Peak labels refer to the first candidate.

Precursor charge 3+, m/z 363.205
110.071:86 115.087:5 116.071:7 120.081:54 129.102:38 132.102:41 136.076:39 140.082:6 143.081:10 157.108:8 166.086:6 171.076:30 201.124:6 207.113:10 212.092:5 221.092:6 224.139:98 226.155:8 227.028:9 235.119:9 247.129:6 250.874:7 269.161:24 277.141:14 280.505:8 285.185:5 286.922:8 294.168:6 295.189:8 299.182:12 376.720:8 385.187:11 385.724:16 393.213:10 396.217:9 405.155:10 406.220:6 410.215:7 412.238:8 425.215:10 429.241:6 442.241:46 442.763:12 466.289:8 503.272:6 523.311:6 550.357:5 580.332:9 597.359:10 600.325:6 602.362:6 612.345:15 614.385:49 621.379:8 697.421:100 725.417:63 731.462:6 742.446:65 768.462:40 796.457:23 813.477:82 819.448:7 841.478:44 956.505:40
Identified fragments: H immonium = 110.071, y1 = 132.102, Y immonium = 136.076, y2 = 247.129, b2-NH3 = 277.141, b2 = 294.168, b5-H2O 2+ = 295.189, b6-H2O 2+ = 376.720, b6 2+ = 385.724, b7-H2O 2+ = 412.238, b4 = 550.357, b7 = 841.478, b8 = 956.505
Peptide call: HRKKGYADL
Est. probability: 0.98
PTMs: none
Chemical formula: C48H78N16O13
Backbone bonds with an ion: 5 of 8
Source protein: Transmembrane ascorbate-dependent reductase CYB561 (CYB561, P49447)
Location: 109-117
Species: Homo sapiens
Order not shown by the fragments: H1-R2, G5-Y6
Likely interfering peptide: KYTPPPHHI/3 at m/z 363.87, with y2 = 269.161, b3 = 393.213, y3 = 406.220, y4 = 503.272, y5 = 600.325

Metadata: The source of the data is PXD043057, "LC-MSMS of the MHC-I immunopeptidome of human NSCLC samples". The sample was taken from Homo sapiens. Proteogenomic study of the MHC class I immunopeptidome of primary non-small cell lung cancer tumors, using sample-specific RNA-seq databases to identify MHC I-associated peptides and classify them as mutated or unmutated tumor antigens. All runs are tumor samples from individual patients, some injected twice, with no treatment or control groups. Recorded for this sample: material: lung tumor tissue; clinical group: non-small cell lung carcinoma; extract: MHC class I immunoprecipitation (W6/32), eluted peptides. Measurement was carried out with no protease digestion. Tandem mass spectra were obtained on orbitrap.